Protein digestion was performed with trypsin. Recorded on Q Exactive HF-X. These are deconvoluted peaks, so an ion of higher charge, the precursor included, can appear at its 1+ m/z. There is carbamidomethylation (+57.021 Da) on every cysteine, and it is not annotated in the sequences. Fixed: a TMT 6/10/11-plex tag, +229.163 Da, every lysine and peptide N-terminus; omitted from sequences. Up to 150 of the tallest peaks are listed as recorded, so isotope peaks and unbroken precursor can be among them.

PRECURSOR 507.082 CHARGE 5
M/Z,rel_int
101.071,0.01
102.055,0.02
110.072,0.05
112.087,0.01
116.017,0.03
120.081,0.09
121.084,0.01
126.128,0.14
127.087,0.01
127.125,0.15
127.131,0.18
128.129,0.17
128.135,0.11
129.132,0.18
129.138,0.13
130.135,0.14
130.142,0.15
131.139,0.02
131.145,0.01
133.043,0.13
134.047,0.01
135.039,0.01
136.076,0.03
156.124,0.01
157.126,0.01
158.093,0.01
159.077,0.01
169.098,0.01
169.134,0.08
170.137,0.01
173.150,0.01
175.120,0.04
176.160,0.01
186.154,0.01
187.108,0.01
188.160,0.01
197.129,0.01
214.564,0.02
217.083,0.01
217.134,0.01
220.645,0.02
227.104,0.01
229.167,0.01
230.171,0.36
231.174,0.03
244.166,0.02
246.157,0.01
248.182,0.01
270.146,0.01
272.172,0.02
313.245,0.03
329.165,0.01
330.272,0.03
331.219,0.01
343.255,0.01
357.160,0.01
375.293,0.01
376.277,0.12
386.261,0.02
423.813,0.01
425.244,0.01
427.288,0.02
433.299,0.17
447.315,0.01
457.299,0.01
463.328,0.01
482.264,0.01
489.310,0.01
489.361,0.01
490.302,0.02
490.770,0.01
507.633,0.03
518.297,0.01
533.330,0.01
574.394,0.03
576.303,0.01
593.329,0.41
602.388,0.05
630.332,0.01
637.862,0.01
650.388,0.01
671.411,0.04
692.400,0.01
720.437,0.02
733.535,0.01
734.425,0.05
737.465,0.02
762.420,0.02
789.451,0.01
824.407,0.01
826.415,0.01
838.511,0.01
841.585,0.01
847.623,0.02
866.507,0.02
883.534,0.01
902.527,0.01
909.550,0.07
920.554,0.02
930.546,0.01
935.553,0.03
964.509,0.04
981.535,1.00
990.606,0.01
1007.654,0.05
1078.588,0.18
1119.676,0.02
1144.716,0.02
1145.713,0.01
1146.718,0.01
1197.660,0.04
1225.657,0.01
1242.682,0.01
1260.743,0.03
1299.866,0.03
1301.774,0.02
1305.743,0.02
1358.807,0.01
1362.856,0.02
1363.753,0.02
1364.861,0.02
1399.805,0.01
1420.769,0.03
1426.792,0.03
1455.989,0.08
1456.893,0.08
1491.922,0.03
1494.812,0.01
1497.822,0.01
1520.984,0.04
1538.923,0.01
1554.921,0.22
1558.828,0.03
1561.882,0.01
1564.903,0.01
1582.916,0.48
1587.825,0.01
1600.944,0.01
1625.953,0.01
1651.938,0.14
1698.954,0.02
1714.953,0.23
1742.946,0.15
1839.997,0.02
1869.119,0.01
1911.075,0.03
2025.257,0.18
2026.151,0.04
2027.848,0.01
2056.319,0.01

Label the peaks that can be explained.
immonium E = 102.055, immonium H = 110.072, immonium R-NH3 = 112.087, immonium F = 120.081, immonium F isotope = 121.084, reporter ion = 126.128, reporter ion = 127.125, reporter ion = 127.131, reporter ion = 128.129, reporter ion = 128.135, reporter ion = 129.132, reporter ion = 129.138, reporter ion = 130.135, reporter ion = 130.142, reporter ion = 131.139, reporter ion = 131.145, immonium C(cam) = 133.043, immonium C(cam) isotope = 134.047, internal PV-CO = 169.134, internal PV-CO isotope = 170.137, internal PV = 197.129, tag ion = 230.171, tag ion isotope = 231.174, b1 = 331.219, internal CPV = 357.160, y1 = 376.277, b5-NH3^2 = 425.244, y2 = 433.299, b6-H2O^2 = 482.264, internal KC-CO = 490.302, internal KC = 518.297, y3-NH3 = 576.303, y3 = 593.329, internal PFK = 602.388, y4 = 692.400, b4-NH3 = 720.437, b4 = 737.465, internal PFKC = 762.420, y5 = 789.451, a5 = 838.511, b5 = 866.507, b6-NH3 = 964.509, b6 = 981.535, b7 = 1078.588, a8 = 1197.660, b8 = 1225.657, a9 = 1554.921, b9-H2O = 1564.903, b9 = 1582.916, a10 = 1714.953, b10 = 1742.946, b11 = 1839.997

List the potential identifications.
THLREDPFKCPVCGK
Match probability: 0.99

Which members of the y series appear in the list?
y1, y2, y3, y4 and y5.

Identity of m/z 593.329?
The annotation at m/z 593.329 is y3, which stands for the last 3 residues (CGK), charge 1+.

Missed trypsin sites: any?
It contains 2, located after R4 and K9.